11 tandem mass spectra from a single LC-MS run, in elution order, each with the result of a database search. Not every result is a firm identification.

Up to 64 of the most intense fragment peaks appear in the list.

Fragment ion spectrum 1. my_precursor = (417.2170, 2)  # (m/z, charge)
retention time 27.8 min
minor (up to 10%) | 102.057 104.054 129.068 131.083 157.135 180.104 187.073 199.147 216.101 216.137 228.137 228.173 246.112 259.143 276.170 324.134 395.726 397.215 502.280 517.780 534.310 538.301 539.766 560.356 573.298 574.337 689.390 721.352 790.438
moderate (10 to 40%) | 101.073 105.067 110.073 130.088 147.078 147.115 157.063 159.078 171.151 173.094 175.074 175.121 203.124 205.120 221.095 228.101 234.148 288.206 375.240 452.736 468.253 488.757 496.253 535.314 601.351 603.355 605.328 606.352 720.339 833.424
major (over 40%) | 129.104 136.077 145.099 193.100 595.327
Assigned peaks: y1 +K (147.115) | y2 +S (234.148) | y3 +Y (397.215) | y4 +A (468.253) | y6 +DH (720.339) | y1-H2O (129.104) | y1-NH3 (130.088) | y2-H2O (216.137) | precursor (833.424) | imm(H) (110.073) | imm(Y) (136.077)
ID: IDHAYSK
P(correct): 85%
Other contenders: something unlisted (15%)
Modifications: none
Error: +13.8 ppm
Protein match: Small ribosomal subunit protein bS20 (rpsT, A0AB35G214)
Termini: one end was not made by the enzyme

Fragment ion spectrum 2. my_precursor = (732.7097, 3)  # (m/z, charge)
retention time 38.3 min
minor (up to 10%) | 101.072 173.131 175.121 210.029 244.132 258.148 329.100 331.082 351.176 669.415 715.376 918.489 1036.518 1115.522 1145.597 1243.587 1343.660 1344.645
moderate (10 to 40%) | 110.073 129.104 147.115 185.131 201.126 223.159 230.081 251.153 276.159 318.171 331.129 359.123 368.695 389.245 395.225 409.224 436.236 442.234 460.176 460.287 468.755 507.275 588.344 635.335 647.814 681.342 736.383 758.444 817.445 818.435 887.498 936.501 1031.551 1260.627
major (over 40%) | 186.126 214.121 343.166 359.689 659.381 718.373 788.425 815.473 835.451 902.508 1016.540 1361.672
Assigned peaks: y1 +K (147.115) | y2 +E (276.159) | y3 +I (389.245) | y4 +A (460.287) | y5 +Q (588.344) | y6 +A (659.381) | y7 +V (758.444) | y8 +G (815.473) | y9 +S (902.508) | y10 +E (1031.551) | y11 +N (1145.597) | y12 +N[Deamidated] (1260.627) | y13 +T (1361.672) | y13(2+) (681.342) | b2 +HI (251.153) | b4 +AN (436.236) | b5 +A (507.275) | b6 +Q (635.335) | b6(2+) (318.171) | b7 +T (736.383) | b7(2+) (368.695) | b8 +V (835.451) | b9 +T (936.501) | b9(2+) (468.755) | b12(2+) +N[Deamidated]NE (647.814) | y1-H2O (129.104) | y2-H2O (258.148) | y12-NH3 (1243.587) | y13-H2O (1343.660) | y13-NH3 (1344.645) | b7-H2O (718.373) | b7-H2O(2+) (359.689) | b8-H2O (817.445) | b8-H2O(2+) (409.224) | b9-H2O (918.489) | a2 (223.159) | internal TV-CO (173.131) | internal IA (185.131) | internal TV (201.126) | internal N[Deamidated]N (230.081) | internal SGV (244.132) | internal TN[Deamidated]N (331.129) | internal N[Deamidated]NE (359.123) | internal QAIE (442.234) | internal TN[Deamidated]NE (460.176) | imm(Q) (101.072) | imm(H) (110.073)
ID: HIANAQTVTN[Deamidated]NESGVAQAIEK
P(correct): 80%
Other contenders: HIANAQTVTNN[Deamidated]ESGVAQAIEK (20%)
The doubt is over which residue is modified.
Protein match: Cof-type HAD-IIB family hydrolase (KII88_08440, A0AB35G147)

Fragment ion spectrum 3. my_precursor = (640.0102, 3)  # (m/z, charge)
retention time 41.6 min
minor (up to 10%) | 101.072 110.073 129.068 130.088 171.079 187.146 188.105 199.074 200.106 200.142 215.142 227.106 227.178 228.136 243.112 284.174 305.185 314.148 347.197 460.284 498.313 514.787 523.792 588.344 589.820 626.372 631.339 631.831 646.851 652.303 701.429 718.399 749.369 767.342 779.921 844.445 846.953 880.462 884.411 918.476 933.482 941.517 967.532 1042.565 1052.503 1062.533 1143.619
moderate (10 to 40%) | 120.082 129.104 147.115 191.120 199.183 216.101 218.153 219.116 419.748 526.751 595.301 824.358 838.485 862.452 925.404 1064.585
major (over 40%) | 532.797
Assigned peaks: y1 +K (147.115) | y2 +H (284.174) | y4 +TI (498.313) | y5 +Q (626.372) | y8 +SDI (941.517) | y9 +T (1042.565) | y10 +T (1143.619) | b2 +AF (219.116) | b10 (1062.533) | y1-H2O (129.104) | y1-NH3 (130.088) | a2 (191.120) | internal NQA (314.148) | imm(Q) (101.072) | imm(H) (110.073) | imm(F) (120.082)
ID: AFLNQAQTTSDIQTIHK picked at isotope +2
P(correct): 95%
Modifications: none

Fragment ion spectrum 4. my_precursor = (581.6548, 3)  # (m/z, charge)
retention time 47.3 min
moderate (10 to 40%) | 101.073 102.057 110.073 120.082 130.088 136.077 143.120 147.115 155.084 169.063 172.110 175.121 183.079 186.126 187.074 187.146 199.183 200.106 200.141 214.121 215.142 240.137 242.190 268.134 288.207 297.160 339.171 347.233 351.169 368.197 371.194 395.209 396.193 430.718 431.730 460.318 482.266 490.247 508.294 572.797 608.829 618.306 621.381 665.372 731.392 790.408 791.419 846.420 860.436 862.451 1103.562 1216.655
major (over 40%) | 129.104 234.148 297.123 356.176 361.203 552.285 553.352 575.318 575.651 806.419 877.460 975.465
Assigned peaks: y1 +R (175.121) | y2 +W (361.203) | y3 +E (490.247) | y4 +Q (618.306) | y5 +L (731.392) | y6 +D (846.420) | y7 +E (975.465) | y8 +K (1103.562) | y8(2+) (552.285) | y9 +I (1216.655) | y9(2+) (608.829) | y10(2+) +I (665.372) | b2 +QA (200.106) | b2-NH3 (183.079) | b3-NH3 (297.123) | b4-H2O (395.209) | b4-NH3 (396.193) | b5-H2O (508.294) | b6-H2O (621.381) | a1 (101.073) | a2 (172.110) | precursor-H2O(3+) (575.318) | internal LQE (371.194) | imm(E) (102.057) | precursor-H2O(3+) M+1 (575.651)
ID: QANVIIKEDLQEWR picked at isotope +1
P(correct): 99%
Modifications: none
Protein match: Adenylosuccinate lyase (purB, A0AB35FYQ4)

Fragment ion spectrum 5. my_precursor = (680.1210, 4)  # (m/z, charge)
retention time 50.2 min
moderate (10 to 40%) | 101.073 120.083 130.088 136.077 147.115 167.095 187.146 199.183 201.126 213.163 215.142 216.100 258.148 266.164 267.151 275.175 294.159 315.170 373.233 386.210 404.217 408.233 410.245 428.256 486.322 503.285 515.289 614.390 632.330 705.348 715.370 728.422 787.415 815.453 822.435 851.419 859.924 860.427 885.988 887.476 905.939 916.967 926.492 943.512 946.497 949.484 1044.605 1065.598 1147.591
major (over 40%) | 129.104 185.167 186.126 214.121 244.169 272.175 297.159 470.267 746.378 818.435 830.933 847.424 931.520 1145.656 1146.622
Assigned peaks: y1 +K (147.115) | y2 +Q (275.175) | y3 +E (404.217) | y4 +V (503.285) | y5 +E (632.330) | y6 +N (746.378) | y7 +T (847.424) | y8 +V (946.497) | y14(2+) (787.415) | y15(2+) +S (830.933) | y16(2+) +L (887.476) | b3 +KLM (373.233) | b4 +L (486.322) | b6 +QN (728.422) | b7 +S (815.453) | b7(2+) (408.233) | b8 +Q (943.512) | b16(2+) (885.988) | y1-H2O (129.104) | y1-NH3 (130.088) | y2-NH3 (258.148) | y3-H2O (386.210) | b8-NH3 (926.492) | internal ADK (315.170) | internal ADKI (428.256) | imm(Q) (101.073)
ID: KLMLQNSQLSADKIAEVTNEVEQK picked at isotope +1
P(correct): 99%
Modifications: none
Protein match: DUF1129 domain-containing protein (KII88_02665, A0AB35FY07)

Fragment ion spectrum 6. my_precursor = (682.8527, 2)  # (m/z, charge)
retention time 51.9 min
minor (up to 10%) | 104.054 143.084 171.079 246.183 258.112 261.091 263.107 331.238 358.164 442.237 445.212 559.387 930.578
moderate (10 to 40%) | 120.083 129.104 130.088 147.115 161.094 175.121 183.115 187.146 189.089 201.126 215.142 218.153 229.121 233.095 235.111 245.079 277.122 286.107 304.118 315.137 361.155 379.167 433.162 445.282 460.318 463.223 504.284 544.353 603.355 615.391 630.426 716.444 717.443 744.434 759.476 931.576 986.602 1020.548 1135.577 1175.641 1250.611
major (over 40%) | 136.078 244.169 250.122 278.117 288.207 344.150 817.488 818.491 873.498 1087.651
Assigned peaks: y1 +K (147.115) | y2 +A (218.153) | y3 +L (331.238) | y4 +N (445.282) | y5 +V (544.353) | y6 +A (615.391) | y7 +E (744.434) | y9 +FE (1020.548) | y10 +D (1135.577) | y11 +D (1250.611) | b2 +LD (229.121) | b3 +D (344.150) | y1-H2O (129.104) | y1-NH3 (130.088) | a2 (201.126) | imm(F) (120.083)
ID: LDDFEEAVNLAK picked at isotope +1
P(correct): 99%
Modifications: none
Protein match: ATP-grasp domain-containing protein (KII88_00955, A0AB35FX43)

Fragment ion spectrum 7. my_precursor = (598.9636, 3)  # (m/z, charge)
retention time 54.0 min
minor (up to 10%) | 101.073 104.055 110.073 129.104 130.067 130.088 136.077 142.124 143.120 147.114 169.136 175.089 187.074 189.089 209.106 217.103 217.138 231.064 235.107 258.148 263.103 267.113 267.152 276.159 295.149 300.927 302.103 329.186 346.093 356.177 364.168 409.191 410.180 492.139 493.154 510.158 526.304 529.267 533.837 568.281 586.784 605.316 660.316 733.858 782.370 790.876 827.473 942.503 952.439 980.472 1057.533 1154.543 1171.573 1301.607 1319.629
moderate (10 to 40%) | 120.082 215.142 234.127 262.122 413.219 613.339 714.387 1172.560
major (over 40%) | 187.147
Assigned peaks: y1 +K (147.114) | y2 +E (276.159) | y3 +H (413.219) | y4 +L (526.304) | y5 +S (613.339) | y6 +T (714.387) | y7 +L (827.473) | y8 +D (942.503) | y9 +N[Deamidated] (1057.533) | y9(2+) (529.267) | y10 +D (1172.560) | y10(2+) (586.784) | y11 +F (1319.629) | y11(2+) (660.316) | y12(2+) +F (733.858) | y13(2+) +N (790.876) | b2 +TI (215.142) | b3 +N (329.186) | y1-H2O (129.104) | y1-NH3 (130.088) | y2-H2O (258.148) | y10-H2O (1154.543) | y11-H2O (1301.607) | b5-H2O (605.316) | a2 (187.147) | internal TS (189.089) | internal DN[Deamidated] (231.064) | internal NF-CO (234.127) | internal NF (262.122) | internal HE (267.113) | internal FF-CO (267.152) | internal FF (295.149) | internal DN[Deamidated]D (346.093) | internal NFF (409.191) | internal FFD (410.180) | imm(H) (110.073) | imm(F) (120.082)
ID: TINFFDN[Deamidated]DLTSLHEK
P(correct): 99%
Modifications: deamidation on N7
Error: +12.1 ppm

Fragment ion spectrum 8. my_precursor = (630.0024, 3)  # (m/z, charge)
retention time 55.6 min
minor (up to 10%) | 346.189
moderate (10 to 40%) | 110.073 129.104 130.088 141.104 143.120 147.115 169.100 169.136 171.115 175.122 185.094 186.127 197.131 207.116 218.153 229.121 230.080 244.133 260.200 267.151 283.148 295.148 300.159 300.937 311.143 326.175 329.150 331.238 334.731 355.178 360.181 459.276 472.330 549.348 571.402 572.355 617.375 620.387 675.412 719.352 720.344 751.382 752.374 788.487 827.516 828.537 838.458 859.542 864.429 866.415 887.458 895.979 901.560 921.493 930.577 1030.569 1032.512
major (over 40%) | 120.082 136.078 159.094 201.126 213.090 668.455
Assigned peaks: y1 +K (147.115) | y2 +L (260.200) | y5 +AAF (549.348) | y6 +A (620.387) | y15(2+) (838.458) | y16(2+) +D (895.979) | b2 +PD (213.090) | b3 +L (326.175) | y1-H2O (129.104) | y1-NH3 (130.088) | y16-NH3(2+) (887.458) | a2 (185.094) | internal EVA (300.159) | imm(F) (120.082)
ID: PDLLNKEDDEVAAAFLK
P(correct): 90%
Modifications: none
Error: +12.1 ppm
Termini: one end was not made by the enzyme

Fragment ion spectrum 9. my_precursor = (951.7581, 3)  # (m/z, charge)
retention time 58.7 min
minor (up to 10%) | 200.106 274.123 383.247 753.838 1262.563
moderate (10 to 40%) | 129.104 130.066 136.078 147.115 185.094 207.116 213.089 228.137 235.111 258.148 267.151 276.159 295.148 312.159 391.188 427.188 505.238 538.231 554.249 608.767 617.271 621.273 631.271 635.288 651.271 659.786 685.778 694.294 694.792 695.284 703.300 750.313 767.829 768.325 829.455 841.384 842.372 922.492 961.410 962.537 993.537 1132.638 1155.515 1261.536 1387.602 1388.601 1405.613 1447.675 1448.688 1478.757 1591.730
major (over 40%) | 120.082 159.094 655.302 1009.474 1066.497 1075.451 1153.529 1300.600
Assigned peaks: y1 +K (147.115) | y2 +E (276.159) | y3 +D (391.188) | y4 +Y (554.249) | y5 +T (655.302) | y6 +W (841.384) | y8 +PA (1009.474) | y8(2+) (505.238) | y9 +G (1066.497) | y10 +S (1153.529) | y11 +F (1300.600) | y12 +F (1447.675) | y14 +GS (1591.730) | b2 +DP (213.089) | b3 +V (312.159) | b4 +D (427.188) | b6 +GH (621.273) | b7 +E (750.313) | b9 +PN (961.410) | b10 +N (1075.451) | b10(2+) (538.231) | b11 +W (1261.536) | b11(2+) (631.271) | b12(2+) +G (659.786) | b13 +S (1405.613) | b13(2+) (703.300) | y1-H2O (129.104) | y2-H2O (258.148) | y2-NH3(2+) (130.066) | b12-NH3(2+) (651.271) | b13-H2O(2+) (694.294) | b13-NH3(2+) (694.792) | b14-H2O(2+) (767.829) | b14-NH3(2+) (768.325) | a2 (185.094) | internal SF-CO (207.116) | internal SF (235.111) | internal FF-CO (267.151) | internal FF (295.148) | internal PVDGHE (635.288) | imm(F) (120.082) | imm(Y) (136.078) | imm(W) (159.094) | y12 M+1 (1448.688)
ID: DPVDGHEPNNWGSFFSGPAWTYDEK picked at isotope +1
P(correct): 99%
Modifications: none

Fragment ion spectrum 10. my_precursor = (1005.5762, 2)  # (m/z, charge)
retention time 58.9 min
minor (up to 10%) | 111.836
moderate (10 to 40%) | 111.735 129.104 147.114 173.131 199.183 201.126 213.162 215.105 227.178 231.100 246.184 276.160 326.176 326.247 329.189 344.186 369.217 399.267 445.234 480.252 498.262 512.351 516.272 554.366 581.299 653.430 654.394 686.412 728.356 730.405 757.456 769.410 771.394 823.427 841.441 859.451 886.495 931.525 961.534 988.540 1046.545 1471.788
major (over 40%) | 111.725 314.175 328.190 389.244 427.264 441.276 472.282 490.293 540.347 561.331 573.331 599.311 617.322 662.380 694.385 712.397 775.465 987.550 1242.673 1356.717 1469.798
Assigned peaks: y1 +K (147.114) | y2 +V (246.184) | y4 +PE (472.282) | y5 +T (573.331) | y6 +I (686.412) | y7 +A (757.456) | y9 +SS (931.525) | y10 +D (1046.545) | y12 +PV (1242.673) | y13 +N (1356.717) | y14 +I (1469.798) | b2 +VD (215.105) | b3 +V (314.175) | b4 +L (427.264) | b5 +I (540.347) | b6 +I (653.430) | y1-H2O (129.104) | a4 (399.267) | a5 (512.351) | internal PEV (326.176) | internal VLI (326.247) | internal DVL (328.190) | internal DVLI (441.276)
ID: VDVLIINPVDSSAITPEVK picked at isotope +1
P(correct): 99%
Modifications: none

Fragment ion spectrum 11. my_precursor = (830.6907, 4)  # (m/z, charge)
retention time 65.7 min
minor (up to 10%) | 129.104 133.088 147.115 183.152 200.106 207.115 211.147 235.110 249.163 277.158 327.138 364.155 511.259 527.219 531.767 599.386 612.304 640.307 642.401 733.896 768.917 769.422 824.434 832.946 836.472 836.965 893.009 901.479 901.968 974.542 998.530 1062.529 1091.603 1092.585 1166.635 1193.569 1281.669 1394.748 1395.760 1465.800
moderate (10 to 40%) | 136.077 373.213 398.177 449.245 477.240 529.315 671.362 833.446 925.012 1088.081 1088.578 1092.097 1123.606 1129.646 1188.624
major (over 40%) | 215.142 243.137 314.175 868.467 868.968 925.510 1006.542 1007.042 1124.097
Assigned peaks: y1 +K (147.115) | y5 (599.386) | y15(2+) (901.479) | y17(2+) +PL (1006.542) | y17(3+) (671.362) | y21(3+) (833.446) | b9 (1062.529) | b9(2+) (531.767) | b10 +M (1193.569) | y1-H2O (129.104) | b6-NH3 (640.307) | imm(Y) (136.077) | y17(2+) M+1 (1007.042)
ID: TDKNTPYIEMIPLFEDFNTQLHAPEILK picked at isotope +2
P(correct): 40%
Other contenders: something unlisted (60%)

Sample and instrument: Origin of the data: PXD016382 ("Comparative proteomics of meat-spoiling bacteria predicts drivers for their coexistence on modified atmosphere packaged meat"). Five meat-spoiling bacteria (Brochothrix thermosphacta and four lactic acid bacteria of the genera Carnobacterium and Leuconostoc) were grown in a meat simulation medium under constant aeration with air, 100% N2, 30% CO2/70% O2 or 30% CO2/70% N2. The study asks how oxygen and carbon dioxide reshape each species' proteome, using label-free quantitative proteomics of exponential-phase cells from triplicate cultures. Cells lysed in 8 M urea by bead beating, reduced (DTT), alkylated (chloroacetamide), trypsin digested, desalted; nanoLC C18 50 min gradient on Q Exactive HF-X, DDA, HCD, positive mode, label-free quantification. Conditions of this sample: material: bacterial cells; medium: meat simulation medium; time: exponential growth phase. Digestion of the proteins employed trypsin. Recorded with HCD fragmentation (instrument: Q Exactive HF-X).